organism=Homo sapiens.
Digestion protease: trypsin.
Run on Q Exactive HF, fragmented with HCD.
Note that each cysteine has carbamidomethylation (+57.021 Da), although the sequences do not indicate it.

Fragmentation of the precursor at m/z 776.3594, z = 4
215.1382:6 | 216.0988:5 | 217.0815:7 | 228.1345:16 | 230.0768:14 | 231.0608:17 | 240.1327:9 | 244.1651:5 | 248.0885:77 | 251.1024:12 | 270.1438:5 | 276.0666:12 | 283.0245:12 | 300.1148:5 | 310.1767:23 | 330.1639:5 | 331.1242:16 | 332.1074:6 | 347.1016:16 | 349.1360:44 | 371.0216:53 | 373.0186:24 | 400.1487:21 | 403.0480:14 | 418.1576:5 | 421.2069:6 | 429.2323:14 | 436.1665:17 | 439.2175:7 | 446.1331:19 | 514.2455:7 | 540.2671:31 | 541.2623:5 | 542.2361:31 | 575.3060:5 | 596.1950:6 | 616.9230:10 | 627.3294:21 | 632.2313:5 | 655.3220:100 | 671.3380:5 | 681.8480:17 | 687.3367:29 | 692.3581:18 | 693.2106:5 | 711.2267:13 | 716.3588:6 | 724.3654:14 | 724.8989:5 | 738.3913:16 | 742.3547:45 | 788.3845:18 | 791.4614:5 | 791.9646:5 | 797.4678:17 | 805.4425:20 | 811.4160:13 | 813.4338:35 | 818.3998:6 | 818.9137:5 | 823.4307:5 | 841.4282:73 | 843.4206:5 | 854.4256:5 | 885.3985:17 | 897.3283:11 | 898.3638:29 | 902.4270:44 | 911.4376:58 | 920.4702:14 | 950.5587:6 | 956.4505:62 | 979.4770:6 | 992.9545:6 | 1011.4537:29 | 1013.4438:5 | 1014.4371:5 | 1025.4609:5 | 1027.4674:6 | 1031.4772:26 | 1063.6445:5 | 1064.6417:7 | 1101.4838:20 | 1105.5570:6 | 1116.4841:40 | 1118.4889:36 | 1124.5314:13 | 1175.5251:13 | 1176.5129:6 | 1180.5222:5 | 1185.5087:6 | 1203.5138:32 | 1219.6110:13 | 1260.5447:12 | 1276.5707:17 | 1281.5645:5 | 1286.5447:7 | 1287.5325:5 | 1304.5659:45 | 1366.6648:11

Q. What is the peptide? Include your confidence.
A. KELSSFIDKGQELCADYSENTFTEYK
Conf.: 99%

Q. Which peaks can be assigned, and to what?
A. 240.13 [b2-18], 310.18 [y2], 330.16 [ELS internal], 331.12 [SEN internal], 347.10 [CAD internal], 421.21 [y3-18], 439.22 [y3], 540.27 [y4], 681.85 [b12^2], 687.34 [y5], 692.36 [b6], 738.39 [b13^2], 788.38 [y6], 805.44 [b7], 818.40 [b14^2], 885.40 [y7-17], 902.43 [y7], 911.44 [b16^2], 920.47 [b8], 992.95 [b17^2], 1013.44 [y8-18], 1014.44 [y8-17], 1027.47 [b18-18^2], 1031.48 [y8], 1101.48 [y9-17], 1118.49 [y9], 1281.56 [y10]